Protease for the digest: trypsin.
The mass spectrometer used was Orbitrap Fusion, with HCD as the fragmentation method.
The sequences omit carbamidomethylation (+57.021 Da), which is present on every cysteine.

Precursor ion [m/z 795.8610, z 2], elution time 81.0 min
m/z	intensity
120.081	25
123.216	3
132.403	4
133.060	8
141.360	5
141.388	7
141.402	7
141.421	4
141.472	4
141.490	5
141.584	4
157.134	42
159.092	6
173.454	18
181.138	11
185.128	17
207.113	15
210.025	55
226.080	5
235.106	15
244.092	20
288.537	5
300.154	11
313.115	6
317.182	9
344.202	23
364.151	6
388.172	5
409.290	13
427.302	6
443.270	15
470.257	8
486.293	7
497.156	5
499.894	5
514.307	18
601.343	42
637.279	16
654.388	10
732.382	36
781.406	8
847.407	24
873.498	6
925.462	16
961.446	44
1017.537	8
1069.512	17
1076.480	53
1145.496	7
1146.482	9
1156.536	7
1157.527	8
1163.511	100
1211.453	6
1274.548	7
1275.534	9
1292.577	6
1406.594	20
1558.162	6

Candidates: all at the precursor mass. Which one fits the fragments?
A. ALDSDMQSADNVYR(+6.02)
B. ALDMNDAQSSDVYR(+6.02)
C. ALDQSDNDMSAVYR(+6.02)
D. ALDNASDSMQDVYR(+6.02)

Option C.

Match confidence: firm
What each peak is:
a2: 157.134
y1: 181.138
b2: 185.128
DQ internal: 244.092
b3: 300.154
y2: 344.202
y3: 443.270
y4: 514.307
y5: 601.343
y11-H2O++: 637.279
y6: 732.382
y7: 847.407
y8: 961.446
y9: 1076.480
y10-H2O: 1145.496
y10-NH3: 1146.482
y10: 1163.511
y11-NH3: 1274.548
y12: 1406.594